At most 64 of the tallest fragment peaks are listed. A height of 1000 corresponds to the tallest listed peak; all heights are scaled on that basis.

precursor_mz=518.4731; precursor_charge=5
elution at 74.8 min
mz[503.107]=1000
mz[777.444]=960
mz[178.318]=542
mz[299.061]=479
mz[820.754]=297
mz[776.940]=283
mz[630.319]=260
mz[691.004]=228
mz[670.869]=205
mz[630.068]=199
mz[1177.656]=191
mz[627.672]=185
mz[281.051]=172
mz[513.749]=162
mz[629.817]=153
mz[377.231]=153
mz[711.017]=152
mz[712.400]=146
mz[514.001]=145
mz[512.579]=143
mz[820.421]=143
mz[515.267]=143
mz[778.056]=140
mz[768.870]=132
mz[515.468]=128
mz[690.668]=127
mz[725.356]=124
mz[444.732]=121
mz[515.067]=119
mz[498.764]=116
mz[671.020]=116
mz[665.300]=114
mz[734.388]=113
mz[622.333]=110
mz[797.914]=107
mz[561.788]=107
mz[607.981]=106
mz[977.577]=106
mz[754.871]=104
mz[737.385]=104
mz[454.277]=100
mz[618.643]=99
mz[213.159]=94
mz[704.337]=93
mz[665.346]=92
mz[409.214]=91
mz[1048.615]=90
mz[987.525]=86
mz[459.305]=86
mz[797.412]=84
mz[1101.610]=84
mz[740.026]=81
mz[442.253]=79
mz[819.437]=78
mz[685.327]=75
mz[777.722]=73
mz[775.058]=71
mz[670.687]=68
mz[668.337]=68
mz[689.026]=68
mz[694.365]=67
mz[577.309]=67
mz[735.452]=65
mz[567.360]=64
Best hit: HLEQAELFHFPLNEAAHESLKK
Match probability: 90%
Alternatives: -
Molecular formula: C118H178N32O34
Mass error: +4.2 ppm
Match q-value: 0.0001
Ion assignments:
mz[503.107]=1000 n/a
mz[777.444]=960 n/a
mz[178.318]=542 n/a
mz[299.061]=479 n/a
mz[820.754]=297 c_21 3+ M+1
mz[776.940]=283 n/a
mz[630.319]=260 n/a
mz[691.004]=228 n/a
mz[670.869]=205 n/a
mz[630.068]=199 n/a
mz[1177.656]=191 n/a
mz[627.672]=185 y_16 3+
mz[281.051]=172 n/a
mz[513.749]=162 n/a
mz[629.817]=153 n/a
mz[377.231]=153 n/a
mz[711.017]=152 c_18 3+
mz[712.400]=146 n/a
mz[514.001]=145 n/a
mz[512.579]=143 n/a
mz[820.421]=143 c_21 3+
mz[515.267]=143 precursor-NH3 5+ M+1
mz[778.056]=140 c_20 3+ M+1
mz[768.870]=132 n/a
mz[515.468]=128 precursor-NH3 5+ M+2
mz[690.668]=127 n/a
mz[725.356]=124 c_6
mz[444.732]=121 n/a
mz[515.067]=119 precursor-NH3 5+
mz[498.764]=116 z_9 2+
mz[671.020]=116 y_17 3+ M+1
mz[665.300]=114 n/a
mz[734.388]=113 z_13 2+
mz[622.333]=110 z_16 3+
mz[797.914]=107 c_13 2+ M+1
mz[561.788]=107 c_9 2+
mz[607.981]=106 n/a
mz[977.577]=106 n/a
mz[754.871]=104 n/a
mz[737.385]=104 n/a
mz[454.277]=100 n/a
mz[618.643]=99 n/a
mz[213.159]=94 n/a
mz[704.337]=93 n/a
mz[665.346]=92 z_17 3+
mz[409.214]=91 n/a
mz[1048.615]=90 n/a
mz[987.525]=86 n/a
mz[459.305]=86 z_4
mz[797.412]=84 c_13 2+
mz[1101.610]=84 n/a
mz[740.026]=81 c_19 3+
mz[442.253]=79 y_8 2+
mz[819.437]=78 n/a
mz[685.327]=75 n/a
mz[777.722]=73 c_20 3+
mz[775.058]=71 n/a
mz[670.687]=68 y_17 3+
mz[668.337]=68 n/a
mz[689.026]=68 z_18 3+
mz[694.365]=67 y_18 3+
mz[577.309]=67 n/a
mz[735.452]=65 n/a
mz[567.360]=64 n/a

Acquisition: Experimental condition: organism: Homo sapiens; method: Orbitrap Fusion Lumos, trypsin digest, EThcD. The proteins were cleaved with trypsin. MS/MS fragmentation: EThcD.